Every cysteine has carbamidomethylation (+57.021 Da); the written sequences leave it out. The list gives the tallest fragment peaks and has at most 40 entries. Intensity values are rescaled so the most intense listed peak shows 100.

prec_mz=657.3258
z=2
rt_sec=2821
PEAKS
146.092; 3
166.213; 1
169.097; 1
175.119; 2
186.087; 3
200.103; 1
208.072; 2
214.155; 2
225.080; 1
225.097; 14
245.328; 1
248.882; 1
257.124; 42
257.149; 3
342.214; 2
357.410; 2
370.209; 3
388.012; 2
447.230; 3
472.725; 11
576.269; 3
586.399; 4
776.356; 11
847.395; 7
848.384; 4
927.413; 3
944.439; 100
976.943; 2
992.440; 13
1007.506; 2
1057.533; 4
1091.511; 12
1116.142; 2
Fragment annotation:
944.439	y9
257.124	b3
472.725	y9++
776.356	y7
847.395	y8
1057.533	y10
186.087	internal GQ
370.209	b4
927.413	y9-NH3
447.230	y4
576.269	y5
342.214	a4
175.119	y1
169.097	internal PA
Peptide: AGQLPAAEENGTR
Estimated confidence: almost certain, 99%
Elemental formula: C53H88N18O21
Monoisotopic mass: 1312.6371 Da
Share of listed intensity explained: 73%
Bonds covered: 7 of 12
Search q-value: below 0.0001
Protein match: MBL fold metallo-hydrolase (B9G79_12305, A0A1Z3N9Z7)
Species: Bdellovibrio bacteriovorus

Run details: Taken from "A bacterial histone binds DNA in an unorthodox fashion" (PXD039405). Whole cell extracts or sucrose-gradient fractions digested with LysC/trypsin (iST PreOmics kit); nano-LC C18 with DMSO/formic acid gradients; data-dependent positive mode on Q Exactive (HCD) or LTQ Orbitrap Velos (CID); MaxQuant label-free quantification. Conditions of this sample: organism: Bdellovibrio bacteriovorus; material: cells; extract: whole cell extract; method: Q Exactive, HCD, 120 min gradient. Cleaved with trypsin. How were the ions fragmented? By HCD.